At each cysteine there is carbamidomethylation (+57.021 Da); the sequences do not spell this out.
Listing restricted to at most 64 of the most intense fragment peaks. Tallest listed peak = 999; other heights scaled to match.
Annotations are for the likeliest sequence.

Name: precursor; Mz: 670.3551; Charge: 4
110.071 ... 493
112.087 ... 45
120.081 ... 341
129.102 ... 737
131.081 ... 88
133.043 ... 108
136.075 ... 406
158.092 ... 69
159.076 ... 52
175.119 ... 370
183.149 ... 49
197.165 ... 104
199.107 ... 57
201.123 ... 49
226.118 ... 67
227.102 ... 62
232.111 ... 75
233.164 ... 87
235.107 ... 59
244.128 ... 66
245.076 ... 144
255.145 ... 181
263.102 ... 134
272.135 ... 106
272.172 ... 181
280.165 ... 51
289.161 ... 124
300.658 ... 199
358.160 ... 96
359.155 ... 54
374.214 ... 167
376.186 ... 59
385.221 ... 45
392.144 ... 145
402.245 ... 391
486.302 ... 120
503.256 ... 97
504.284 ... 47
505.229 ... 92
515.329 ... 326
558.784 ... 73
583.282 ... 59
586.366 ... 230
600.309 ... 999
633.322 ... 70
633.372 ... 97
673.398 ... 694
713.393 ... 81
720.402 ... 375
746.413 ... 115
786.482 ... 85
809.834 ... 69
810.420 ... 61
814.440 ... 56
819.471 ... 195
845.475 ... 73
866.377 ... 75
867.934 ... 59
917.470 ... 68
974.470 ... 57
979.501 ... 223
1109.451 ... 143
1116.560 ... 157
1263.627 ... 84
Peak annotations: 175.119 y1 +R, 272.172 y2 +P, 486.302 y4 +TI, 633.372 y5 +F, 720.402 y6 +S, 819.471 y7 +V, 979.501 y8 +C, 1116.560 y9 +H, 558.784 y9(2+), 1263.627 y10 +F, 810.420 y13(2+) +KDL, 867.934 y14(2+) +D, 917.470 y15(2+) +V, 504.284 b4, 633.322 b5 +E, 746.413 b6 +L, 845.475 b7 +V, 158.092 y1-NH3, 255.145 y2-NH3, 244.128 b4-NH3(2+), 358.160 internal-DEL, 359.155 internal-DKD, 376.186 internal-LFD, 392.144 internal-FDE, 505.229 internal-LFDE, 110.071 imm. H, 112.087 imm. R-NH3, 120.081 imm. F, 133.043 imm. C(cam)
Putative IDs:
#1 KLFDELVVDKDLFHCVSFTIPR, confident, 99%
Elemental formula: C124H192N30O34S; Calculated mass: 2677.3938 Da; Precursor error: -0.9 ppm; Matched intensity: 40%; Bonds covered: 15 of 21

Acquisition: The sample was sourced from Rattus norvegicus. Conditions of this sample: method: nanoLC-MS/MS, data-dependent acquisition, label-free. Peptides were produced with trypsin as the protease.